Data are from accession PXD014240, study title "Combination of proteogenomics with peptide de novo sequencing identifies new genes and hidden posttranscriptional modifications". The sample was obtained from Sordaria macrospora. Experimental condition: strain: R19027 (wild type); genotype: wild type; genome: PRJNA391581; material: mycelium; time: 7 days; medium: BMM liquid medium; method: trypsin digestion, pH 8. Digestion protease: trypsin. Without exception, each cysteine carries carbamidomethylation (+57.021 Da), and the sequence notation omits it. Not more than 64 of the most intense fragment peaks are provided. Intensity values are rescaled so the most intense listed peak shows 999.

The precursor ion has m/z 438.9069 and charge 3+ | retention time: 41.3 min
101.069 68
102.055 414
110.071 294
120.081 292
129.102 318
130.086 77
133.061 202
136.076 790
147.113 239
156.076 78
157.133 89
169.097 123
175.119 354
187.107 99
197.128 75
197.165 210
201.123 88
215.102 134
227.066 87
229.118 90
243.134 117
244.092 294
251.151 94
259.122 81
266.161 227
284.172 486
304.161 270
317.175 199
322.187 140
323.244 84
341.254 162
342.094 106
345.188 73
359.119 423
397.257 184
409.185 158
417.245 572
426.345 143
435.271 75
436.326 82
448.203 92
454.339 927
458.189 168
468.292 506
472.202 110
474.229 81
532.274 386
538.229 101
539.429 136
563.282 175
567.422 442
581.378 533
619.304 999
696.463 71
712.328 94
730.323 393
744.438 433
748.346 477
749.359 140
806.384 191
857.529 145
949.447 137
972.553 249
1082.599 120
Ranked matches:
* VDQDLYLAIHK, probability 0.99
Modifications: none
Monoisotopic mass: 1313.6980 Da
Intensity explained: 38%
Bond coverage: 9 of 10
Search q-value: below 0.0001
From protein: FAD-binding PCMH-type domain-containing protein (SMACR_08600, A0A8S8ZRG8)
Residues: 363-373
Precursor neutral mass: 1313.699 Da
Residues whose order the peaks leave open: V1-D2
Peak annotations: 147.113 y1 | 284.172 y2 | 397.257 y3 | 468.292 y4 | 581.378 y5 | 744.438 y6 | 857.529 y7 | 972.553 y8 | 215.102 b2 | 458.189 b4 | 129.102 y1-H2O | 130.086 y1-NH3 | 266.161 y2-H2O | 1082.599 y9-H2O | 187.107 a2 | 322.187 internal AIH | 359.119 internal DQD | 435.271 internal LAIH | 472.202 internal DQDL | 110.071 H immonium | 136.076 Y immonium